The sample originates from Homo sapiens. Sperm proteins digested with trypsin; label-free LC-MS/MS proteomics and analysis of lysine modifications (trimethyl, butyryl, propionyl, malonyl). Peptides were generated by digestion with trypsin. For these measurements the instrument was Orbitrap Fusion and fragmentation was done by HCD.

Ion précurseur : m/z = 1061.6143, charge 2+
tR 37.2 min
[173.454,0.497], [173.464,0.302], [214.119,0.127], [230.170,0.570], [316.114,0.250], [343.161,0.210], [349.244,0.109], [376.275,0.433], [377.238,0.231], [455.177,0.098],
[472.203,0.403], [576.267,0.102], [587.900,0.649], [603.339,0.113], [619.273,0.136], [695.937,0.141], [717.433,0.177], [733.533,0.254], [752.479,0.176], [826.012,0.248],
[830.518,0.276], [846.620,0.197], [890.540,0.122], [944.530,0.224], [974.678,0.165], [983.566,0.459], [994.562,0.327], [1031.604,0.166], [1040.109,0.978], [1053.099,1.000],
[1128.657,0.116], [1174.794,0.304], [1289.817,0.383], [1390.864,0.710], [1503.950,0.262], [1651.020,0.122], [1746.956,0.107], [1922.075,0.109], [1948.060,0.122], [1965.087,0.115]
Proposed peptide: [TMT6plex]-FPEILDLAPFC[Carbamidomethyl]TLK[TMT6plex] (90%)
Modifications: a TMT 6/10/11-plex tag on the N-terminus, carbamidomethylation on C11 and a TMT 6/10/11-plex tag on K14
Chemical formula: C95[13C]8H162N18[15N]2O25S
Theoretical neutral mass: 2121.1950 Da
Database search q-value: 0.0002
Source protein: Ubiquitin carboxyl-terminal hydrolase 16 (USP16, Q9Y5T5)
Annotation: tag ion (230.170) | a1 (349.244) | y1 (376.275) | b1 (377.238) | b3 (603.339) | b6 (944.530) | y6 (994.562) | parent-NH3++ (1053.099) | b8 (1128.657) | b13 (1746.956)